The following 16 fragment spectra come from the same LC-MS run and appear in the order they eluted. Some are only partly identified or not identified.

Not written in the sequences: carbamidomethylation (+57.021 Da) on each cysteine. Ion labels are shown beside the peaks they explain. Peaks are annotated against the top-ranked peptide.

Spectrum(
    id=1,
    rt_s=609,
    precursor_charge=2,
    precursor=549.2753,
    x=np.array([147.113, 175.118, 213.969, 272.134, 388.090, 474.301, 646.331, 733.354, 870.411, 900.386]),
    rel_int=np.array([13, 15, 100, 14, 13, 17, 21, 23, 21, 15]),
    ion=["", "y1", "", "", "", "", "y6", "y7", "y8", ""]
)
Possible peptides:
1. VQHSNASAQR 90%
Error: -1.2 ppm; Cleavages seen: 4 of 9; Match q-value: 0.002; Organism: Mycobacterium tuberculosis

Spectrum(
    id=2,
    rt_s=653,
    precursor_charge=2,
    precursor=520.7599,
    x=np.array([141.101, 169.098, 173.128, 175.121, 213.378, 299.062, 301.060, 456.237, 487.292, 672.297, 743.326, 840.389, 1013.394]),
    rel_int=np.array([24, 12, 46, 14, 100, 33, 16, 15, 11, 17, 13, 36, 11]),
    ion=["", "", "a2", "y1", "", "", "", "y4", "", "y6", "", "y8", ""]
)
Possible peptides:
1. TVPATDHSGR 90%
Error: +0.6 ppm; Cleavages seen: 4 of 9; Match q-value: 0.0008; Organism: Mycobacterium tuberculosis

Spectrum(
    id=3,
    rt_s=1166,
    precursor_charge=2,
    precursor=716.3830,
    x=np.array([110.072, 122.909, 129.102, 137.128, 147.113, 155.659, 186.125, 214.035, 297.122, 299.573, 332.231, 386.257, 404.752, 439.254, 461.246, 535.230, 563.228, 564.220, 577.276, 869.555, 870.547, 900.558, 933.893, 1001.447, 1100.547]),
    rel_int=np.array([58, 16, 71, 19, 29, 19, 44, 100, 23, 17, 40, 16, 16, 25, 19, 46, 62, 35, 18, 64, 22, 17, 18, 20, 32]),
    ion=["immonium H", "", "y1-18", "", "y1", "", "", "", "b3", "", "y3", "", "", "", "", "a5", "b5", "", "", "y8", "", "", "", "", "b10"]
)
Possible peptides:
1. (-17.03)-QNAEHPIEVVGKK 90%
Error: -0.2 ppm; Cleavages seen: 4 of 12; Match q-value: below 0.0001; Organism: Mycobacterium tuberculosis

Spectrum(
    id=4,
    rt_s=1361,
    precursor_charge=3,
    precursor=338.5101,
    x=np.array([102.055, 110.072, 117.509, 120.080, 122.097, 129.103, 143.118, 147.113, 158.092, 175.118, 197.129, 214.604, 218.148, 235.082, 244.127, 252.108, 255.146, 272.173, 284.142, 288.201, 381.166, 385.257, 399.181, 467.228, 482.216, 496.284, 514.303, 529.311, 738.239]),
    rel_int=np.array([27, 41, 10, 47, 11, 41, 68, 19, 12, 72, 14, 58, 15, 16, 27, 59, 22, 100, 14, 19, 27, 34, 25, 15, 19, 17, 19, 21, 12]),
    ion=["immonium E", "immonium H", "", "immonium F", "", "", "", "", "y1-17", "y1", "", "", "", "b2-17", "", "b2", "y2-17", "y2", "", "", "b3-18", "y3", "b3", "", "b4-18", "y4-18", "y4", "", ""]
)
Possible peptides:
1. HNFTELPR 99%
Error: -0.5 ppm; Cleavages seen: 6 of 7; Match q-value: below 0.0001; Organism: Mycobacterium tuberculosis

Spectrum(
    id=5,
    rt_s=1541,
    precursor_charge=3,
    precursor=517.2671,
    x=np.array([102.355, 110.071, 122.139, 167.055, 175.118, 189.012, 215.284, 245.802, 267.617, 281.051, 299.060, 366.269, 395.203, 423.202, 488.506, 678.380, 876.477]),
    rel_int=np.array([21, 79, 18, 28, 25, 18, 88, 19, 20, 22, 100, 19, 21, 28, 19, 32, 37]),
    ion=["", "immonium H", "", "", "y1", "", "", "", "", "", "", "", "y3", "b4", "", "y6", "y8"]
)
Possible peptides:
1. HGEVHNPTGILYGR 90%
Error: -0.2 ppm; Cleavages seen: 5 of 13; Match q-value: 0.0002; Organism: Mycobacterium tuberculosis

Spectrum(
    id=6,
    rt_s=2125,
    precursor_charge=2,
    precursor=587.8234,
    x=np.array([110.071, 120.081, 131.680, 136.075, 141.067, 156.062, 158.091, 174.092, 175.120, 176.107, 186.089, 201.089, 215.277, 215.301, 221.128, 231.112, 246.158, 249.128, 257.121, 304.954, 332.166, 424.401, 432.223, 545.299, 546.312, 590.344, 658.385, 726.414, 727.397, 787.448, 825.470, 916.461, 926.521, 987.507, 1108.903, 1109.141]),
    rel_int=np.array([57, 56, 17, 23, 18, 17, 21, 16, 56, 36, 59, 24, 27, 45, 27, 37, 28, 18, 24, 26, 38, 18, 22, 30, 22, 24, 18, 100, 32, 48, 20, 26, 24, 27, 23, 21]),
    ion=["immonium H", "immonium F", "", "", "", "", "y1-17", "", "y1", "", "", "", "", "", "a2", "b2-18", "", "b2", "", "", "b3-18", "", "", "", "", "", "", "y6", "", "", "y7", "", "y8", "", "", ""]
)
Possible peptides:
1. FTTVHMALVR 90%
Error: -0.5 ppm; Cleavages seen: 4 of 9; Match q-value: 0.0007; Organism: Mycobacterium tuberculosis

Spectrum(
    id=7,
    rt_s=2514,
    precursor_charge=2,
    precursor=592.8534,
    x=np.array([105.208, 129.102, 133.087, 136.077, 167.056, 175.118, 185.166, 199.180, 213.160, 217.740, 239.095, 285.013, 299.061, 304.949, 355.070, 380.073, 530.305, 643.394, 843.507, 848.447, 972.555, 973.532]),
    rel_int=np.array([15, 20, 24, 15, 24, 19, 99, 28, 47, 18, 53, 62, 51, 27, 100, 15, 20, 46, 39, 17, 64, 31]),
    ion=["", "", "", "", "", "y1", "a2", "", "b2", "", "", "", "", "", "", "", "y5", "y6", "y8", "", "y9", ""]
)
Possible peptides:
1. IVESILQAGVR 99%
Error: -0.2 ppm; Cleavages seen: 5 of 10; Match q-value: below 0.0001

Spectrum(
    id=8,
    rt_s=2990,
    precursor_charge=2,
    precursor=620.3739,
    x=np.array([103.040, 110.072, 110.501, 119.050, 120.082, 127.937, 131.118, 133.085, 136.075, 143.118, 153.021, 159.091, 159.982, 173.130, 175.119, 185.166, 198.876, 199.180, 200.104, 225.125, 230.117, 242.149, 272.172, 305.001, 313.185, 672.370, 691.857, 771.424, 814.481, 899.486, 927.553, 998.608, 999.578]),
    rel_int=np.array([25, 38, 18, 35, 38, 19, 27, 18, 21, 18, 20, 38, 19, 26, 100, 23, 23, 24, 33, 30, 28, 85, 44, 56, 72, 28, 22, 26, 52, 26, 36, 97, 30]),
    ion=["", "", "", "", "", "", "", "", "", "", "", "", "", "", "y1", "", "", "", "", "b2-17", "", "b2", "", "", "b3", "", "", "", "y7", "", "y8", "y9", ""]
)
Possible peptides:
1. IQALAQIIVDR 90%
Error: -1.1 ppm; Cleavages seen: 4 of 10; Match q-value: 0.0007

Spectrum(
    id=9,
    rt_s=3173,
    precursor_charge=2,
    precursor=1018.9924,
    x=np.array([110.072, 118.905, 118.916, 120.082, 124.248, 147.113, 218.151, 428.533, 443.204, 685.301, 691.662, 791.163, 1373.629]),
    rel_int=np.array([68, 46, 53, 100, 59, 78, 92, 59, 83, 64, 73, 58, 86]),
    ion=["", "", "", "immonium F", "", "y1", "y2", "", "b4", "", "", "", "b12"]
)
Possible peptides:
1. RGNDLETETELDFVEAAK 60%

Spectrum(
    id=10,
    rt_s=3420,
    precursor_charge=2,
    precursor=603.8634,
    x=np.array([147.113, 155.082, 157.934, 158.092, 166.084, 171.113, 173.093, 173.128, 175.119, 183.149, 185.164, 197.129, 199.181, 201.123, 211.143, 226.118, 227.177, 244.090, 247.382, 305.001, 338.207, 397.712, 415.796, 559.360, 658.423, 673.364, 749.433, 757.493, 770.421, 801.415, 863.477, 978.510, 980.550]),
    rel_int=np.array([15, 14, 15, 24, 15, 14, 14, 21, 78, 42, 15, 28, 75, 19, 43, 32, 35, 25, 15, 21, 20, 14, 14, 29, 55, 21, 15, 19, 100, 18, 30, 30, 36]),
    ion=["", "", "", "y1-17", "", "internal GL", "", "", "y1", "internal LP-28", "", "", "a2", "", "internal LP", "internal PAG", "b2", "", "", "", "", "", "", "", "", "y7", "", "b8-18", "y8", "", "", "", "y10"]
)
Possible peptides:
1. LLPLPAGLAGER 90%
Error: -0.8 ppm; Cleavages seen: 4 of 11; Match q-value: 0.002; Organism: Mycobacterium tuberculosis

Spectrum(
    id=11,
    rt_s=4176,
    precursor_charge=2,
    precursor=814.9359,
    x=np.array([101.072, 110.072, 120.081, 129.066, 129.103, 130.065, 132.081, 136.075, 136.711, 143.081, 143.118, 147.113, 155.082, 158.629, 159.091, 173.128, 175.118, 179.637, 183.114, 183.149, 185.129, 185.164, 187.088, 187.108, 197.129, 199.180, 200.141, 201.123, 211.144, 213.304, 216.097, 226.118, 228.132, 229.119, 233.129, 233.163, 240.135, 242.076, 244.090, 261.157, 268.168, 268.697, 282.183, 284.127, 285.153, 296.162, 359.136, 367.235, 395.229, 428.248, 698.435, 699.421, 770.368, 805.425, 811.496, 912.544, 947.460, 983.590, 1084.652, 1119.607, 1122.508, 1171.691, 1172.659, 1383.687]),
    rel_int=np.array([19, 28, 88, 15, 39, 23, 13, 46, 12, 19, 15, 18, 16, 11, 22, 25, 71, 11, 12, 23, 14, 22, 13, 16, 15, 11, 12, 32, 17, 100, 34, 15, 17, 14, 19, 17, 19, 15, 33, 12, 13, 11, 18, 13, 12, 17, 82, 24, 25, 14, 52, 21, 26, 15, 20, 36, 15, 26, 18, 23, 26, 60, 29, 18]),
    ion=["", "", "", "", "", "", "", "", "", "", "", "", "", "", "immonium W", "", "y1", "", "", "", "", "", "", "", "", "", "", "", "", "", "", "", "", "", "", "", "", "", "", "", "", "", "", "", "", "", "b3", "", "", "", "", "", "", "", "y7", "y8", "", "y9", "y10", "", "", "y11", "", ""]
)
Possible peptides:
1. GWDVSTATLPELLAR 99%
Error: +0.2 ppm; Cleavages seen: 7 of 14; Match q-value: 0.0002; Organism: Mycobacterium tuberculosis

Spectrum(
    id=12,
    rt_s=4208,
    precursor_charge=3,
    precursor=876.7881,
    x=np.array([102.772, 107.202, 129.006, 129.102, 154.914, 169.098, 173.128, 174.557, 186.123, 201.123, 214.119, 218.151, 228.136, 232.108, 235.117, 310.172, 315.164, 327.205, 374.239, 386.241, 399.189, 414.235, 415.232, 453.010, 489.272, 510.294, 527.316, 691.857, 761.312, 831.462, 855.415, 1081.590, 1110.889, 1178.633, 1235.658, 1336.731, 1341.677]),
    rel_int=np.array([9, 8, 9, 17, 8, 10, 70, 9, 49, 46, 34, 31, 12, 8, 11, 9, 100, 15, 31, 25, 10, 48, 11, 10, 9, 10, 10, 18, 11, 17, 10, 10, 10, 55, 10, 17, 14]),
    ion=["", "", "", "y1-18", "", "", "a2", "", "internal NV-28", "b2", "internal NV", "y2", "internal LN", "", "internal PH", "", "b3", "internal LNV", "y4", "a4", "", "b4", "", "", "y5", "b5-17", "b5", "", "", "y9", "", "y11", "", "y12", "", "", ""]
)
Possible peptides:
1. SLNVLSETVDQTYPHLSAALDGVAK 90%
Error: -0.7 ppm; Cleavages seen: 10 of 24; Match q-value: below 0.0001; Organism: Mycobacterium tuberculosis

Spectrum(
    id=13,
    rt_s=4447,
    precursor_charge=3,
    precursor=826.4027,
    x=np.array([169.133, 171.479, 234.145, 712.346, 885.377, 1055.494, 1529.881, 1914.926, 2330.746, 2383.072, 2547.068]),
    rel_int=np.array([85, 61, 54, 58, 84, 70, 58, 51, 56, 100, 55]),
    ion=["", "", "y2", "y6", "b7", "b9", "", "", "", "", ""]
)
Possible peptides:
1. HQELFDDLGVNVNNGLSDLYSK 60%

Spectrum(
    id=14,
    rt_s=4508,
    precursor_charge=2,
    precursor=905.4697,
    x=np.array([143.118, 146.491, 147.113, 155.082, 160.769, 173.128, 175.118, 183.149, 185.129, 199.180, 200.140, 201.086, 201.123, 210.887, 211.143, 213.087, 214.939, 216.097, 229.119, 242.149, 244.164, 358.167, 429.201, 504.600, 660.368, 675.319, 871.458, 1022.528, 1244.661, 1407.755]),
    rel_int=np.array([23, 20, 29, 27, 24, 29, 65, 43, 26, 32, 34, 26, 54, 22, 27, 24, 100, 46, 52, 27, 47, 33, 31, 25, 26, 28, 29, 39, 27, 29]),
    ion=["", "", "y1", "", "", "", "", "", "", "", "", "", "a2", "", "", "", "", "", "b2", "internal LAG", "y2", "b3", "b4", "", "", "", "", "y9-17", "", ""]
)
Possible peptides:
1. DLEALAGTAYTTVM(+15.99)LPK 90%
Error: +1.0 ppm; Cleavages seen: 5 of 16; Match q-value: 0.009; Organism: Mycobacterium tuberculosis

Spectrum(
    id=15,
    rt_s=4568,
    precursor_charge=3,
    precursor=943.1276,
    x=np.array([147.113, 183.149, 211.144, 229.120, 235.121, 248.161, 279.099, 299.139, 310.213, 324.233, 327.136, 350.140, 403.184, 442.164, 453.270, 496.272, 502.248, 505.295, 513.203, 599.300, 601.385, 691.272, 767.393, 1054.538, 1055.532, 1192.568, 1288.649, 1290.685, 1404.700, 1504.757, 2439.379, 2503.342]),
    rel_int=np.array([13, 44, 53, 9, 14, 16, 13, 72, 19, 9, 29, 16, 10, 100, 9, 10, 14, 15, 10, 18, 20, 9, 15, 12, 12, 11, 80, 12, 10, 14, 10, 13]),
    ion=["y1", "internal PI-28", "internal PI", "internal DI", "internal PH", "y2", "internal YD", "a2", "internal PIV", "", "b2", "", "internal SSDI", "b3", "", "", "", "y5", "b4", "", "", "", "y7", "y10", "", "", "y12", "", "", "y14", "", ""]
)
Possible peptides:
1. YYDAPIVSSDIVTDPHSSIFDSGLTK 90%
Error: +0.4 ppm; Cleavages seen: 10 of 25; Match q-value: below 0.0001; Organism: Mycobacterium tuberculosis

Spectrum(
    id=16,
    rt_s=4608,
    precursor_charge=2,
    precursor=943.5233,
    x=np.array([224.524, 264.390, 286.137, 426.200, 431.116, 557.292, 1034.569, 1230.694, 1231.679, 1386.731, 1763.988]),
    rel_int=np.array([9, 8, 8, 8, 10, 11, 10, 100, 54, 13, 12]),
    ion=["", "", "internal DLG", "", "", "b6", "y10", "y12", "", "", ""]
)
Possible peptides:
1. SALDLGVPVTGIAEAVFAR 60%

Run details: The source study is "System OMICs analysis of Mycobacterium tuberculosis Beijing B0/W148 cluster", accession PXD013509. The biological source of the sample is Mycobacterium tuberculosis. Proteogenomic and multi-omics characterisation of Mycobacterium tuberculosis strain RUS_B0, a representative of the Beijing B0/W148 cluster, compared with reference strain H37Rv. Label-free proteomics of cultured cells was combined with genome and RNA-seq data to find expression differences, correct gene start sites and identify new genes; the H37Rv proteome came from a separate dataset. Conditions of this sample: material: cells; medium: Middlebrook 7H9 with OADC; extract: whole-cell lysate, in-gel trypsin digest. Digest: trypsin. For these measurements the instrument was Q Exactive.